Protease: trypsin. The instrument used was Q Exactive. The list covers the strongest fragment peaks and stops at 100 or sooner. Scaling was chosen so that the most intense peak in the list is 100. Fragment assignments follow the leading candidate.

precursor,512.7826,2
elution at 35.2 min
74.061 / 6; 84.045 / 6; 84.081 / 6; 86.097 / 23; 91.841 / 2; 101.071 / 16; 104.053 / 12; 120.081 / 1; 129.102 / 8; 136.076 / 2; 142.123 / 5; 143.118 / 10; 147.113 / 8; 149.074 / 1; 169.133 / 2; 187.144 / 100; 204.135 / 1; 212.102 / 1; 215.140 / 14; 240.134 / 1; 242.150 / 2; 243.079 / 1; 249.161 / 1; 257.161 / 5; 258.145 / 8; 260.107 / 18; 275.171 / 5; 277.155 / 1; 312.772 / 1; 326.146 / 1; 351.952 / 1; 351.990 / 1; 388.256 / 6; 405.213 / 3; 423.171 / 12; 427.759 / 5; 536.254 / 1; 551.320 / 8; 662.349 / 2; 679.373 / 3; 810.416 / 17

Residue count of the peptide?
The peptide is 8 residues long.

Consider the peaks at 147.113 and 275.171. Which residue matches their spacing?
The observed gap, 128.058, agrees with the residue mass of glutamine (Q), 128.059.

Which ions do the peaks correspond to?
147.113 y1 +K, 275.171 y2 +Q, 388.256 y3 +L, 551.320 y4 +Y, 679.373 y5 +Q, 810.416 y6 +M, 215.140 b2 +TI, 129.102 y1-H2O, 257.161 y2-H2O, 258.145 y2-NH3, 662.349 y5-NH3, 74.061 a1, 187.144 a2, 242.150 internal-LQ, 249.161 internal-YL-CO, 260.107 internal-MQ, 277.155 internal-YL, 405.213 internal-QYL, 423.171 internal-MQY, 536.254 internal-IMQY, 84.045 imm(Q-NH3), 84.081 imm(K-NH3), 86.097 imm(L/I), 101.071 imm(Q), 104.053 imm(M), 136.076 imm(Y)

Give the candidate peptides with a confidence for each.
TIMQYLQK - 99%

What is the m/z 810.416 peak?
m/z 810.416 = y6; the last 6 residues (MQYLQK), charge 1+.

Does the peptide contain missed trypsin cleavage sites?
Zero.